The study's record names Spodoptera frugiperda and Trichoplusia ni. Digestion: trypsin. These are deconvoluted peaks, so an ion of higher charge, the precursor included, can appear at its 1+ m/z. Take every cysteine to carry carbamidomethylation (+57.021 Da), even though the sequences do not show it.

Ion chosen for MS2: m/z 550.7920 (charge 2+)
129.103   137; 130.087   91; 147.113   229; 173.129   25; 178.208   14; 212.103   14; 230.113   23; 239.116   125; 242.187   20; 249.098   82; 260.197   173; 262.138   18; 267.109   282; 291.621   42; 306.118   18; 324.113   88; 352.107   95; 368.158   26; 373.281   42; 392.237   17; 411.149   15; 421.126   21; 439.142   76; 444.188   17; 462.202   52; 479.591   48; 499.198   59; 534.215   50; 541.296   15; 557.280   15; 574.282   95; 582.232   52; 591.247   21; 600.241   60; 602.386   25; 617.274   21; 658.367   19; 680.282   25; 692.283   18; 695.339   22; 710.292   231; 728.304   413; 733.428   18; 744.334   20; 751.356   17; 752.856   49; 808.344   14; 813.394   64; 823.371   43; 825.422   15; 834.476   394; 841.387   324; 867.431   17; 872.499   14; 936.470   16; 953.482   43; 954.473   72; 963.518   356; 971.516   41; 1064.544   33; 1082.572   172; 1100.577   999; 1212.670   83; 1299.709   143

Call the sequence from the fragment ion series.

The neutral mass calculated from the precursor m/z 550.7920 and charge 2+ is 1099.569 Da.

y ladder from the C-terminus, baseline water + proton = 19.018:
y1 147.113: +128.095 = K
y2 260.197: +113.084 = L/I
y3 373.281: +113.084 = L/I
y5 602.386: +229.105 = a gap that could be Q + T
y6 733.428: +131.042 = M
y7 834.476: +101.048 = T
y8 963.518: +129.042 = E
From the last y ion to the intact peptide (MH+): 137.06 = H

The b-ion series, read from the N-terminus, with a start of 1.007 (one proton):
b2 267.109: +266.102 = a gap that could be E + H
b3 368.158: +101.049 = T
b4 499.198: +131.040 = M
b5 600.241: +101.043 = T
b6 728.304: +128.063 = Q
b7 841.387: +113.083 = L/I
b8 954.473: +113.086 = L/I
From the final b ion to the whole peptide (MH+ minus water): 128.09 = K

HETMTQILK, calculated mass 1099.570 Da, is the peptide that was matched. These steps cannot tell L from I.

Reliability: confident
Explained peaks:
mz,ion
1100.577,precursor
728.304,b6
834.476,y7
963.518,y8
841.387,b7
267.109,b2
710.292,b6-H2O
147.113,y1
260.197,y2
129.103,y1-H2O
239.116,a2
130.087,y1-NH3
249.098,b2-H2O
954.473,b8
813.394,a7
600.241,b5
499.198,b4
462.202,internal TMTQ
582.232,b5-H2O
823.371,b7-H2O
373.281,y3
291.621,b5-H2O^2
368.158,b3
602.386,y5
230.113,internal TQ
242.187,y2-H2O
733.428,y6
936.470,b8-H2O
212.103,internal TQ-H2O